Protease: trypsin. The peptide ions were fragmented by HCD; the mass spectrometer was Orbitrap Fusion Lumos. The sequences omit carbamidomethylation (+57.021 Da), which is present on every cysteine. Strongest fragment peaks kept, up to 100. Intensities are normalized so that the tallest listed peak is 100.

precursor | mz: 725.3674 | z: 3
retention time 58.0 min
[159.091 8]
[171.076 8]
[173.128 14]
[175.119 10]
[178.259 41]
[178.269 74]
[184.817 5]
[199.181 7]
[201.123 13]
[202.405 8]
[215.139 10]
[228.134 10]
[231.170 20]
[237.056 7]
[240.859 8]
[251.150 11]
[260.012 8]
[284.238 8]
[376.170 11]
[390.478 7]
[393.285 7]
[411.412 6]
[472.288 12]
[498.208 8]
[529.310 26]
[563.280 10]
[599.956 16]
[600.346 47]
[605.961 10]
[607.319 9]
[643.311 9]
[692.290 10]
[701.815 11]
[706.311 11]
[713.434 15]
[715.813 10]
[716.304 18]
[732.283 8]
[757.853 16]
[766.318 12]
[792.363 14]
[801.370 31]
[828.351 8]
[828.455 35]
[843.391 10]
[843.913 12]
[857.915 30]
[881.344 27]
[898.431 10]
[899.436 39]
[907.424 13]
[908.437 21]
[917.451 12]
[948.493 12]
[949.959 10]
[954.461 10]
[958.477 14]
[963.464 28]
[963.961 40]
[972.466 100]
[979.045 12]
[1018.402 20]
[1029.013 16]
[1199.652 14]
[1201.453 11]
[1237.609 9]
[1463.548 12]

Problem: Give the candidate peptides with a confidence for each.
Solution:
* TMDRFDDHKGPTISLTQIV (0.99)

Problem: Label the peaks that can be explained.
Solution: b17^2 (972.466), b17-17^2 (963.961), b16-18^2 (899.436), b14^2 (801.370), b15^2 (857.915), b17-18^2 (963.464), b7 (881.344), b16^2 (908.437), b8 (1018.402), y2 (231.170), b13^2 (757.853), b18^2 (1029.013), b14-18^2 (792.363), b6 (766.318)
Another precursor seems to contribute: EHINLGCDM[Oxidation]DFDIAGPSIR (3+), giving y1 (175.119), y4 (472.288), y5 (529.310), y6 (600.346), b5 (607.319), y7 (713.434), y8 (828.455), b10 (1201.453), b12 (1463.548)